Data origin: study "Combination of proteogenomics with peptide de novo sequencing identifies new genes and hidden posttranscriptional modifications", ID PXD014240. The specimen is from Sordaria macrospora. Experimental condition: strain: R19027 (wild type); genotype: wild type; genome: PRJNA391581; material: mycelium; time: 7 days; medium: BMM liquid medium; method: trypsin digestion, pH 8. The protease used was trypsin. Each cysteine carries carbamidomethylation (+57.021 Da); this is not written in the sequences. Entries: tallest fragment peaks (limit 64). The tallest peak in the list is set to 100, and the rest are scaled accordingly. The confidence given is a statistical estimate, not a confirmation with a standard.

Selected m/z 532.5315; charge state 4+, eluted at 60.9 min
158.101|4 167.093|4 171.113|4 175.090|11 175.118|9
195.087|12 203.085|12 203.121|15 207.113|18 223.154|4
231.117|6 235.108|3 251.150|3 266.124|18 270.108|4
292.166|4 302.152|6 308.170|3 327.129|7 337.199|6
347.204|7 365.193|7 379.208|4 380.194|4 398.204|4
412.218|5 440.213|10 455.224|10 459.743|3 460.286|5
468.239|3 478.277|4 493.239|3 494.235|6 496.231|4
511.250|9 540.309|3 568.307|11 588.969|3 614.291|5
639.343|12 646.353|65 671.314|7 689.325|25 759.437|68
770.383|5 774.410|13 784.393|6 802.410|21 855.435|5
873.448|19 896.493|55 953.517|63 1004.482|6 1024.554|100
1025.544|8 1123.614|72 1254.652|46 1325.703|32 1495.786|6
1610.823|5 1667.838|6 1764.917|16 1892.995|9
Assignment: AYKPGN(deam)GLAMVAGHIDALTAR
Certainty: fairly confident
PTMs: deamidation on N6 | Molecular formula: C93H151N27O28S | Theoretical neutral mass: 2126.0943 Da | Precursor error: +1.2 ppm | Bonds covered: 16 of 20 | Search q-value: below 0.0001 | Source protein: Vacuolar aminopeptidase 1 (SMACR_04402, A0A8S8ZKZ4) | Position in protein: 127-147 | Species: Sordaria macrospora
Assignments: {"y1+": 175.118, "y3+": 347.204, "y4+": 460.286, "y6+": 646.353, "y7+": 759.437, "y8+": 896.493, "y9+": 953.517, "y10+": 1024.554, "y11+": 1123.614, "y12+": 1254.652, "y13+": 1325.703, "y15+": 1495.786, "y16+": 1610.823, "y18+": 1764.917, "y18+++": 588.969, "y19+": 1892.995, "b2+": 235.108, "b7+": 689.325, "b8+": 802.410, "b9+": 873.448, "b10+": 1004.482, "b17+": 1667.838, "b6-H2O+": 614.291, "b7-H2O+": 671.314, "b8-H2O+": 784.393, "b9-H2O+": 855.435, "b10-NH3++": 494.235, "a2+": 207.113, "a8+": 774.410, "internal GH-CO": 167.093, "internal GL": 171.113, "internal AM-CO": 175.090, "internal GH": 195.087, "internal AM": 203.085, "internal MV-CO": 203.121, "internal HI-CO": 223.154, "internal MV": 231.117, "internal HI": 251.150, "internal AGH": 266.124, "internal PGN(deam)": 270.108, "internal YK": 292.166, "internal AMV": 302.152, "internal GHI": 308.170, "internal PGN(deam)G": 327.129, "internal VAGH": 365.193, "internal AGHI": 379.208, "internal KPGN(deam)": 398.204, "internal PGN(deam)GL": 440.213, "internal PGN(deam)GLA": 511.250}